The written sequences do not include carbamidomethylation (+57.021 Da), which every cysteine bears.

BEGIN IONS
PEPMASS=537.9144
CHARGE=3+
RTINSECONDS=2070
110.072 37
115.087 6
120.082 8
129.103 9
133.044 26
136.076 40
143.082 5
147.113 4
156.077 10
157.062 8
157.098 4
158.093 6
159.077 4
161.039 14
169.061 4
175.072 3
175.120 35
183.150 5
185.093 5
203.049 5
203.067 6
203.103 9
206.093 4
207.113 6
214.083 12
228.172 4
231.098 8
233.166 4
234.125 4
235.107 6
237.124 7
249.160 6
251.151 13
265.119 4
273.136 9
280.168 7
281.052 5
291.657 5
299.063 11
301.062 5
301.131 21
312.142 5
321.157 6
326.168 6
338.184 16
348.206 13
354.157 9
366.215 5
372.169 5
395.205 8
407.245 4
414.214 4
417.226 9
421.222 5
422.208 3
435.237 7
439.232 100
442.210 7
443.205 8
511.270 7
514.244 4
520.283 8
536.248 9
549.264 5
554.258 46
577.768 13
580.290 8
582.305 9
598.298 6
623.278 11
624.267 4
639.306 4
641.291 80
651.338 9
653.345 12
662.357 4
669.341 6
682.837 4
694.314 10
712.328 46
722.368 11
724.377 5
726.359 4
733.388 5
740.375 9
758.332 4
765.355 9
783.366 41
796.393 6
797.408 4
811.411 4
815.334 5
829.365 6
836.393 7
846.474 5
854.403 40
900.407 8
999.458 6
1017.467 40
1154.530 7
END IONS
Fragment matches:
  110.07 immonium H
  115.09 AA-CO internal
  133.04 a1
  136.08 immonium Y
  143.08 AA internal
  157.10 SP-CO internal
  158.09 y1-NH3
  159.08 AS internal
  175.07 SD-CO internal
  175.12 y1
  185.09 SP internal
  203.07 SD internal
  207.11 YA-CO internal
  235.11 YA internal
  237.12 TY-CO internal
  251.15 LH internal
  265.12 TY internal
  273.14 HY-CO internal
  301.13 HY internal
  312.14 y5-H2O++
  321.16 y2-NH3
  338.18 y2
  348.21 PLH internal
  372.17 HYA internal
  414.21 LHY internal
  421.22 y3-H2O
  422.21 y3-NH3
  435.24 SPLH internal
  439.23 y3
  443.21 HYAA internal
  511.27 PLHY internal
  536.25 y4-H2O
  554.26 y4
  577.77 y10++
  582.31 PLHYA internal
  623.28 y5-H2O
  624.27 y5-NH3
  641.29 y5
  653.35 PLHYAA internal
  682.84 y12++
  694.31 y6-H2O
  712.33 y6
  726.36 y13++
  758.33 b6
  765.36 y7-H2O
  783.37 y7
  829.37 b7
  836.39 y8-H2O
  854.40 y8
  900.41 b8
  999.46 y9-H2O
  1017.47 y9
  1154.53 y10
Best hit: CSPLHYAAASDTYR
Confidence in the match: confident
Molecular formula: C69H102N20O23S
Monoisotopic mass: 1610.7147 Da
Error: +4.1 ppm
Intensity explained: 73%
Backbone bonds with an ion: 12 of 13
Measured neutral mass: 1610.721 Da
Stretches of unproven order: P3-L4

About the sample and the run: Species sampled: Homo sapiens. The experiment used HCD for fragmentation.